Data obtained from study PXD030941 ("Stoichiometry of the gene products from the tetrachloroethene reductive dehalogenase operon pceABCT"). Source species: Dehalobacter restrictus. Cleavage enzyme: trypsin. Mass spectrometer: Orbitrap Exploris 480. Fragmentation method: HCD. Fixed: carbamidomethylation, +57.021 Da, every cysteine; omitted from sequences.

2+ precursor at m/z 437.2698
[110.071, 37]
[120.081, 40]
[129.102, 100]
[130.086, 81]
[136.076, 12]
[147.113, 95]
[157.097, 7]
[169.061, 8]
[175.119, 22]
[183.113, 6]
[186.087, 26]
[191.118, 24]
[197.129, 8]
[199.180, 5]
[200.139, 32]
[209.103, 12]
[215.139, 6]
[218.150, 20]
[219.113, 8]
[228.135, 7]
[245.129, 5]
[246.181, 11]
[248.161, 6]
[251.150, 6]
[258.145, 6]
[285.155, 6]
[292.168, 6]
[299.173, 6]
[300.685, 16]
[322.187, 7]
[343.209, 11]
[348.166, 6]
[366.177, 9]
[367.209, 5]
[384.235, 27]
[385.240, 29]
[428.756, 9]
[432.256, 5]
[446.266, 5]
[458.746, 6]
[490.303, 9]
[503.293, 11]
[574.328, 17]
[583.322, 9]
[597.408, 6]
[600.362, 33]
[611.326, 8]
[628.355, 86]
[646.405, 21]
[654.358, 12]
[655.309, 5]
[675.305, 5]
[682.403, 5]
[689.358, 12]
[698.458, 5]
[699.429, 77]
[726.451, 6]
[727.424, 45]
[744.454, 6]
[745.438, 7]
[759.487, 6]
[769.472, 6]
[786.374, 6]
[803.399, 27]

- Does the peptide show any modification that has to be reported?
  No, nothing to report.

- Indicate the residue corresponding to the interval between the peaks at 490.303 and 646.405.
  Spacing 156.102 -> arginine (R), residue mass 156.101.

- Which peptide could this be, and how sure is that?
    NIRPFVK (confidence 0.99)

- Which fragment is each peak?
  120.081 → Imm-F
129.102 → y1-H2O
130.086 → y1-NH3
147.113 → y1
200.139 → a2
228.135 → b2
245.129 → internal-PF
246.181 → y2
367.209 → b3-NH3
384.235 → b3
428.756 → precursor-NH3 2+
490.303 → y4
600.362 → a5
611.326 → b5-NH3
628.355 → b5
646.405 → y5
699.429 → a6
727.424 → b6
759.487 → y6